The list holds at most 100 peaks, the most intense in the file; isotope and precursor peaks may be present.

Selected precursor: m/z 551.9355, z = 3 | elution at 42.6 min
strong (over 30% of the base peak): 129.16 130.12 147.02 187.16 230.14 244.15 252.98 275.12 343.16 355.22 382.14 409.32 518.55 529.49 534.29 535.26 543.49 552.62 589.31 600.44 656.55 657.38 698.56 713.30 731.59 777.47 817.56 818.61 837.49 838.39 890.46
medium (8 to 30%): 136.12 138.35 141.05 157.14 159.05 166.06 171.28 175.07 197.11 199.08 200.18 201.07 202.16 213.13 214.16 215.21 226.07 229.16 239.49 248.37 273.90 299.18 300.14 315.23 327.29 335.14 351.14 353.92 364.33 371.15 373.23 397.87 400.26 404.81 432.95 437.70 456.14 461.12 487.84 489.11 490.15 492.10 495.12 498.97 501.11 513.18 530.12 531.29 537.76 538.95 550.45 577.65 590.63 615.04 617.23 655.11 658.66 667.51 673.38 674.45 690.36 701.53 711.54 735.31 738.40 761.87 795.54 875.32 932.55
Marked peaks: y1 +K 147.02 | y2 +K 275.12 | y5 +AQD 589.31 | y7 +PM 817.56 | y7++ 409.32 | y8 +D 932.55 | y11++ +LEH 656.55 | y12++ +I 713.30 | y13++ +E 777.47 | b2 +(+43.01)-GE 230.14 | b3 +I 343.16 | b4 +L 456.14 | b7 +EHD 837.49 | b12++ 690.36 | y1-H2O 129.16 | a3 315.23 | y7 isotope 818.61
Suggested sequence: (+43.01)-GEILEHDPMAQDKK [0.85]
Mods: carbamylation on the N-terminus
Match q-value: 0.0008
Precursor neutral mass: 1652.785 Da

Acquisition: organism=Methylorubrum extorquens PA1. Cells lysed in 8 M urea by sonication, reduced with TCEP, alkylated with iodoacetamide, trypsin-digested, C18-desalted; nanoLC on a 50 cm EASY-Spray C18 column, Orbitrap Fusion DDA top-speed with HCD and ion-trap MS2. The sample: strain: PA1; material: bacterial cells. Protein digestion was performed with trypsin. The instrument was Orbitrap Fusion, and the fragmentation method was HCD. MS2 resolution: low (0.5 m/z tolerance).